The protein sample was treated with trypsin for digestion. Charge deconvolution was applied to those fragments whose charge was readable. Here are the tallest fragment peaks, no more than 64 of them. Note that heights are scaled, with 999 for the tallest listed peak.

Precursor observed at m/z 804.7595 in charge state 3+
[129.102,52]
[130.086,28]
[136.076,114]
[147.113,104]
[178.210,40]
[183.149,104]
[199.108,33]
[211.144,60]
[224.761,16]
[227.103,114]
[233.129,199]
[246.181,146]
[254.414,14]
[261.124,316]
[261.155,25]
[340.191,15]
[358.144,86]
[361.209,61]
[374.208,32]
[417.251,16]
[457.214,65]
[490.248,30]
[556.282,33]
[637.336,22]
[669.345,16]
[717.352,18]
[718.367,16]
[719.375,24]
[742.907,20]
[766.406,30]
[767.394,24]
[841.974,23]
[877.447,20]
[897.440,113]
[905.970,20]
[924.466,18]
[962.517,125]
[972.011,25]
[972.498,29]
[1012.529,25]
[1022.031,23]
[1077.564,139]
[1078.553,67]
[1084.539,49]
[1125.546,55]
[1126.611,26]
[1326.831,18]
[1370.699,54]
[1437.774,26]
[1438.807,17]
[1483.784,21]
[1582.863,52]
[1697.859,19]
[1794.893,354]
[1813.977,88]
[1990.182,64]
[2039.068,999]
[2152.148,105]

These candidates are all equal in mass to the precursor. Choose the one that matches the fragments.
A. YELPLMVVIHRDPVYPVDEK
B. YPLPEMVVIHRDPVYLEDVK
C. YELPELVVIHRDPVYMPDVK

B, that is, YPLPEMVVIHRDPVYLEDVK.

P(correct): 0.99
Peak assignments: 147.113 y(1), 246.181 y(2), 361.209 y(3), 490.248 y(4), 766.406 y(6), 962.517 y(8), 1370.699 y(11), 1483.784 y(12), 1582.863 y(13), 2039.068 y(17), 2152.148 y(18), 261.124 b(2), 374.208 b(3), 129.102 y(1)-H2O, 130.086 y(1)-NH3, 233.129 a(2), 183.149 internal-PL-CO, 199.108 internal-PE-CO, 211.144 internal-PL, 227.103 internal-PE, 358.144 internal-PEM, 457.214 internal-PEMV, 556.282 internal-PEMVV, 136.076 imm. Y